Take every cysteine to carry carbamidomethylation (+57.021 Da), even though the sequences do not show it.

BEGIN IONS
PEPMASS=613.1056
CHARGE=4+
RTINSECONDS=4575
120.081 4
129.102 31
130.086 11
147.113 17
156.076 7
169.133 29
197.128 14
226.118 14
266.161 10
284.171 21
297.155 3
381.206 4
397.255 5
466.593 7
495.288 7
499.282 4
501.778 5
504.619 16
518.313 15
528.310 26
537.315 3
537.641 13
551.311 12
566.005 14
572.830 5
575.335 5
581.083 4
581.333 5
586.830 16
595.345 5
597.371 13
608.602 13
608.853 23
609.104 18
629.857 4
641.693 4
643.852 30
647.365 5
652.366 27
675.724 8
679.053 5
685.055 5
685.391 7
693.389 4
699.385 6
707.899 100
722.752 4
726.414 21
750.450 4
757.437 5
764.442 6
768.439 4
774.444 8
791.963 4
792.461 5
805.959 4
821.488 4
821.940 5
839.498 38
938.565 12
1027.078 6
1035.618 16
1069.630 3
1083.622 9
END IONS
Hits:
1. ADRVYRQLVANKPVLESLLHK - very strong, 99%
Mods: none
Chemical formula: C110H185N33O30
Monoisotopic mass: 2448.3965 Da
Explained intensity: 74%
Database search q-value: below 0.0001
Source protein: Protein purity of essence (LOC113494523, A0A7E5VK81)
Species: Trichoplusia ni
Residues the ladder does not order: D2-R6, Q7-L8
Fragment ions:
129.10,y1-H2O
130.09,y1-NH3
147.11,y1
169.13,internal-PV-CO
197.13,internal-PV
266.16,y2-H2O
284.17,y2
381.21,b6++
397.26,y3
501.78,b8++
504.62,b13+++
518.31,y9++
537.64,b14+++
551.31,b9++
575.34,b15+++
586.83,b10++
595.35,y20++++
597.37,y5
608.60,prec-H2O++++
608.85,prec-NH3++++
609.10,prec-NH3++++ isotope
643.85,b11++
647.37,b17+++
685.06,b18+++
685.39,b18+++ isotope
699.39,b12-NH3++
707.90,b12++
722.75,b19+++
726.41,y6
768.44,b20+++
805.96,b14++
821.49,y7-H2O
839.50,y7
938.57,y8
1027.08,b18++
1035.62,y9
1083.62,b19++

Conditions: Species sampled: Trichoplusia ni. Sample details: strain: High Five cells; material: purified recombinant human UBR4/KCMF1/CALM1 complex with copurified insect proteins; extract: HisTrap affinity and size-exclusion purification. The sample was digested using trypsin. Recorded with HCD fragmentation (instrument: Orbitrap Exploris 480).